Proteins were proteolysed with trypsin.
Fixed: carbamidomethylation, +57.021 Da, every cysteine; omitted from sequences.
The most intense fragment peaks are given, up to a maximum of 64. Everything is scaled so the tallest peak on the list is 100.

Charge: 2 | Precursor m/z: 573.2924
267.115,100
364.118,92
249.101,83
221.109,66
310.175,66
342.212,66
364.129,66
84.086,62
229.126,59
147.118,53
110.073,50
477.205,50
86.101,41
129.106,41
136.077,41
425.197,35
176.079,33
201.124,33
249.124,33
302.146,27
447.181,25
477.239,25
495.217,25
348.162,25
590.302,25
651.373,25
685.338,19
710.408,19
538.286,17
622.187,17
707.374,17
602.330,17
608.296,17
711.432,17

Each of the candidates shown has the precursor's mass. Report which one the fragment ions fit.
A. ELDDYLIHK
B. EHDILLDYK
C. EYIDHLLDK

The answer is B.

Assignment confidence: secure, 99%
Explained peaks: 147.118 -> y1+, 310.175 -> y2+, 425.197 -> y3+, 538.286 -> y4+, 651.373 -> y5+, 267.115 -> b2+, 495.217 -> b4+, 608.296 -> b5+, 249.101 -> b2-H2O+, 364.129 -> b3-H2O+, 477.205 -> b4-H2O+, 590.302 -> b5-H2O+, 110.073 -> H immonium, 136.077 -> Y immonium